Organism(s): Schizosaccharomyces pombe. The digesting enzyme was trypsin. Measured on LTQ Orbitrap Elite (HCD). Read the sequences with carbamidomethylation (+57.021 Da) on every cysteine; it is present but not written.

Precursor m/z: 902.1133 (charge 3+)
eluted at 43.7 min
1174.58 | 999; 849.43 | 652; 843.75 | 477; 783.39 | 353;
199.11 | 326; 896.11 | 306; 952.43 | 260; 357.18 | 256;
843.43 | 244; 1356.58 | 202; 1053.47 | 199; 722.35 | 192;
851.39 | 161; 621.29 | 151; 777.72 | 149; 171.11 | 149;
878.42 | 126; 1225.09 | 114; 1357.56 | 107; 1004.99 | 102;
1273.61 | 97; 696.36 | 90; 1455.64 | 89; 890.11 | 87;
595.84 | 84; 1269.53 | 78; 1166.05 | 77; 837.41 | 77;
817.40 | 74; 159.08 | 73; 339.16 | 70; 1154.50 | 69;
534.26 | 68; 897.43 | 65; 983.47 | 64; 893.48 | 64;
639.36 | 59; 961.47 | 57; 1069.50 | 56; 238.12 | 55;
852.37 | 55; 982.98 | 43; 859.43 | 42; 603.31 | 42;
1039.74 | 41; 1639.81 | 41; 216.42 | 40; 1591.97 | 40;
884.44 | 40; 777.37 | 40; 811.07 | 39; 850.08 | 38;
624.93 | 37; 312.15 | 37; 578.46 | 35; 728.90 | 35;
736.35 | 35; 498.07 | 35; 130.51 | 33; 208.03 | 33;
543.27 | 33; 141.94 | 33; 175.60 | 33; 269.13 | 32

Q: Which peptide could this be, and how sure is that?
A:
1) ASPTPLESKPQIVSDTTTETSNGTSR | high

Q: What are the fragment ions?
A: 159.08 (b(2)), 171.11 (internal PT-CO), 199.11 (internal PT), 238.12 (b(3)-H2O), 339.16 (b(4)-H2O), 357.18 (b(4)), 534.26 (y(5)), 621.29 (y(6)), 696.36 (b(7)), 722.35 (y(7)), 783.39 (b(8)), 849.43 (y(24) 3+), 851.39 (y(8)), 893.48 (b(9)-H2O), 896.11 (precursor-H2O 3+), 897.43 (y(17) 2+), 952.43 (y(9)), 961.47 (y(18) 2+), 982.98 (b(19)-H2O 2+), 983.47 (b(19)-NH3 2+), 1004.99 (y(19) 2+), 1053.47 (y(10)), 1069.50 (y(20) 2+), 1166.05 (y(22)-NH3 2+), 1174.58 (y(22) 2+), 1225.09 (y(23) 2+), 1269.53 (y(12)), 1273.61 (y(24) 2+), 1356.58 (y(13)), 1455.64 (y(14))